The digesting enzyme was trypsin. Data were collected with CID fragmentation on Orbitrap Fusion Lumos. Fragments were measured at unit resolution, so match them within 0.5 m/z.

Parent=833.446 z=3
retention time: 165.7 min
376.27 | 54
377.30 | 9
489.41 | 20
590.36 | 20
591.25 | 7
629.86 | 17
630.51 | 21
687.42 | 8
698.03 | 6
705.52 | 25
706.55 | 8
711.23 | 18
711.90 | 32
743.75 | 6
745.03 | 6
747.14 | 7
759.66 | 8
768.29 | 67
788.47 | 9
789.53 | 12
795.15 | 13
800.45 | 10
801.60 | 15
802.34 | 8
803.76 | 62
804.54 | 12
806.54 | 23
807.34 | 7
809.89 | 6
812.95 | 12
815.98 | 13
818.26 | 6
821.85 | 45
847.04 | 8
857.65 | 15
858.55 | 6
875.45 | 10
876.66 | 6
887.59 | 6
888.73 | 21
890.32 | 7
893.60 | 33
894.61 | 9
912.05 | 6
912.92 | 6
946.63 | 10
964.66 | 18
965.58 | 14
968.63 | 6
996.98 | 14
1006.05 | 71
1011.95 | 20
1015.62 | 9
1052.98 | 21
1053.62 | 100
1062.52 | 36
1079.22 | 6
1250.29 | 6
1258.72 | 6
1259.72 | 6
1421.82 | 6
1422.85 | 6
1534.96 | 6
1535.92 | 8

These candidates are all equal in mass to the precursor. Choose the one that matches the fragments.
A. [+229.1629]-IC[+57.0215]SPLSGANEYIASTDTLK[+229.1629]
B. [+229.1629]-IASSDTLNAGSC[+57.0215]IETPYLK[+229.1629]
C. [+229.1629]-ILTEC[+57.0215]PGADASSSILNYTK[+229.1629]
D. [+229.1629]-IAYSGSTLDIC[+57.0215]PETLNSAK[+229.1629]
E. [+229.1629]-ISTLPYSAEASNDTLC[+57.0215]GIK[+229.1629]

Answer: A
Matches (b and y ions) = 14 for A, 3 for B, 2 for C, 3 for D and 4 for E.

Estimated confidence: secure, 99%
Fragment annotation: y1 376.27 | y1 iso1 377.30 | y2 489.41 | b3 or y3 590.36 | b10^2 629.86 | b4 687.42 | y4 705.52 | y4 iso1 706.55 | b11^2 711.23 | b12^2 768.29 | y5-H2O 788.47 | y5-NH3 789.53 | b5 800.45 | b13^2 803.76 | y5 806.54 | b14^2 847.04 | b6 887.59 | b15-H2O^2 888.73 | y6 893.60 | y6 iso1 894.61 | y7 964.66 | b8 1015.62 | b18-H2O^2 1052.98 | b18^2 1062.52 | b10 1258.72 | b10 iso1 1259.72 | b11 1421.82 | b11 iso1 1422.85 | b12 1534.96